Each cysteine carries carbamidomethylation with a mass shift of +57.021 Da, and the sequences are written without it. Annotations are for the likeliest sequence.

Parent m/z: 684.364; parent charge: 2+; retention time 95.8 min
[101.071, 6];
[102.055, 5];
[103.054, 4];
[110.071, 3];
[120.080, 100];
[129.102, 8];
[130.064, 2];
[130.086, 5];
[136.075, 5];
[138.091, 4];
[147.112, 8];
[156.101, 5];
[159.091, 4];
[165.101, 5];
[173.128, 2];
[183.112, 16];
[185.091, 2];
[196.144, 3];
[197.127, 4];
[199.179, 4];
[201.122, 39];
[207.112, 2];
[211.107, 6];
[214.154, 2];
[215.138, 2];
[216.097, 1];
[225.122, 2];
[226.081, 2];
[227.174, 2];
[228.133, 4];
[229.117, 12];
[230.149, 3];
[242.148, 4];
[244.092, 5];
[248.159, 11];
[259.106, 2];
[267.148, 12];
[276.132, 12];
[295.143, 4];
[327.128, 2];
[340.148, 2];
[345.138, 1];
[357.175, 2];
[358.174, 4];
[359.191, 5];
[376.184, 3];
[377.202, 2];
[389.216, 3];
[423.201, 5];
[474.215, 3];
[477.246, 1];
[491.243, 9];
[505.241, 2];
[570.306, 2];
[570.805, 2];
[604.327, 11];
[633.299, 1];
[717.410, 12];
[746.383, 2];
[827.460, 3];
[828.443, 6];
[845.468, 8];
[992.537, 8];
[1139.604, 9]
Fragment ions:
  147.11 y1
  248.16 y2
  377.20 y3
  491.24 y4
  604.33 y5
  717.41 y6
  845.47 y7
  992.54 y8
  1139.60 y9
  570.31 y9 2+
  229.12 b2
  376.18 b3
  129.10 y1-H2O
  130.09 y1-NH3
  230.15 y2-H2O
  359.19 y3-H2O
  474.22 y4-NH3
  827.46 y7-H2O
  828.44 y7-NH3
  211.11 b2-H2O
  358.17 b3-H2O
  505.24 b4-H2O
  633.30 b5-H2O
  746.38 b6-H2O
  102.06 a1
  201.12 a2
  199.18 int(LL-CO)
  214.15 int(QL-CO)
  216.10 int(NE-CO)
  226.08 int(NE-H2O)
  227.17 int(LL)
  228.13 int(LN)
  242.15 int(QL)
  244.09 int(NE)
  267.15 int(FF-CO)
  276.13 int(FQ)
  295.14 int(FF)
  327.13 int(NET-H2O)
  345.14 int(NET)
  357.18 int(LNE)
  389.22 int(FQL)
  423.20 int(FFQ)
  101.07 imm. Q
  120.08 imm. F
  570.81 y9 2+ M+1
Top hit: EVFFQLLNETK [99%]
Calculated monoisotopic mass: 1366.7133 Da
Matched intensity: 84%
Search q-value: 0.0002
From protein: Bm7628 (Bm7628, A0A0I9R350)
Location: 1020-1030
Protein's organism: Brugia malayi
Measured neutral mass: 1366.713 Da
Residues the ladder does not order: E1-V2

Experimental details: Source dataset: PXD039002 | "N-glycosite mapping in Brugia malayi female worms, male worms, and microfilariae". Derived from Brugia malayi. The protease here was trypsin. Measured on Q Exactive (HCD).